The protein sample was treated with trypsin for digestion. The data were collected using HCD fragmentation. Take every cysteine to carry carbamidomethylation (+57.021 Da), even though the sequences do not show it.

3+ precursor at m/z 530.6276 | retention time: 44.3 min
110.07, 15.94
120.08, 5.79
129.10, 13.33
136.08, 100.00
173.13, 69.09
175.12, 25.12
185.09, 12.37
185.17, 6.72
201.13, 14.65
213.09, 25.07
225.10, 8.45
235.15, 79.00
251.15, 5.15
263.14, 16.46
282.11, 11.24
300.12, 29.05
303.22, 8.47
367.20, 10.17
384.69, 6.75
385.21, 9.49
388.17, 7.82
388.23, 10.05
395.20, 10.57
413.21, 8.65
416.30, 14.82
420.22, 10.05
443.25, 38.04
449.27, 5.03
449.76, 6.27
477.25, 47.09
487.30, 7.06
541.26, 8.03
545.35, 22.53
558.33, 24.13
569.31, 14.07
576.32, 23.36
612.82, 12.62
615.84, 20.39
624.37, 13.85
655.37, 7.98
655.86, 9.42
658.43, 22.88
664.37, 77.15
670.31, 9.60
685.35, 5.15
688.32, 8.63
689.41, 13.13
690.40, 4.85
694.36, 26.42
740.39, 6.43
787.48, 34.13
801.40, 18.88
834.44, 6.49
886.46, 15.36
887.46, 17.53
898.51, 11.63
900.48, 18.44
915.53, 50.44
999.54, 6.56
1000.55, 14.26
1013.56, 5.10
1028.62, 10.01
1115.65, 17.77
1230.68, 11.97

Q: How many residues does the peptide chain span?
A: It has 13 residues.

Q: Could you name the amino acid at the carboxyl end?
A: It is arginine (R).

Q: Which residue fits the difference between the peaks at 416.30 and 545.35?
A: The distance between the peaks is 129.05, which fits the residue mass of glutamate (E), 129.04.

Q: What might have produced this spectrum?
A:
1. VYPDSIQELEIKR	very strong, 99%

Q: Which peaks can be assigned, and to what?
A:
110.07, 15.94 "none"
120.08, 5.79 "none"
129.10, 13.33 "none"
136.08, 100.00 "Imm-Y"
173.13, 69.09 "SI-CO internal"
175.12, 25.12 "y1"
185.09, 12.37 "PD-CO internal"
185.17, 6.72 "none"
201.13, 14.65 "SI internal"
213.09, 25.07 "PD internal"
225.10, 8.45 "none"
235.15, 79.00 "a2"
251.15, 5.15 "none"
263.14, 16.46 "b2"
282.11, 11.24 "PDS-H2O internal"
300.12, 29.05 "PDS internal"
303.22, 8.47 "y2"
367.20, 10.17 "none"
384.69, 6.75 "none"
385.21, 9.49 "none"
388.17, 7.82 "none"
388.23, 10.05 "none"
395.20, 10.57 "none"
413.21, 8.65 "PDSI internal"
416.30, 14.82 "y3"
420.22, 10.05 "none"
443.25, 38.04 "y11+++"
449.27, 5.03 "y7-H2O++"
449.76, 6.27 "y7-NH3++"
477.25, 47.09 "none"
487.30, 7.06 "none"
541.26, 8.03 "PDSIQ internal"
545.35, 22.53 "y4"
558.33, 24.13 "y9++"
569.31, 14.07 "none"
576.32, 23.36 "none"
612.82, 12.62 "none"
615.84, 20.39 "y10++"
624.37, 13.85 "none"
655.37, 7.98 "y11-H2O++"
655.86, 9.42 "y11-NH3++"
658.43, 22.88 "y5"
664.37, 77.15 "y11++"
670.31, 9.60 "PDSIQE internal"
685.35, 5.15 "none"
688.32, 8.63 "none"
689.41, 13.13 "none"
690.40, 4.85 "none"
694.36, 26.42 "none"
740.39, 6.43 "none"
787.48, 34.13 "y6"
801.40, 18.88 "none"
834.44, 6.49 "none"
886.46, 15.36 "none"
887.46, 17.53 "none"
898.51, 11.63 "y7-NH3"
900.48, 18.44 "none"
915.53, 50.44 "y7"
999.54, 6.56 "none"
1000.55, 14.26 "none"
1013.56, 5.10 "none"
1028.62, 10.01 "y8"
1115.65, 17.77 "y9"
1230.68, 11.97 "y10"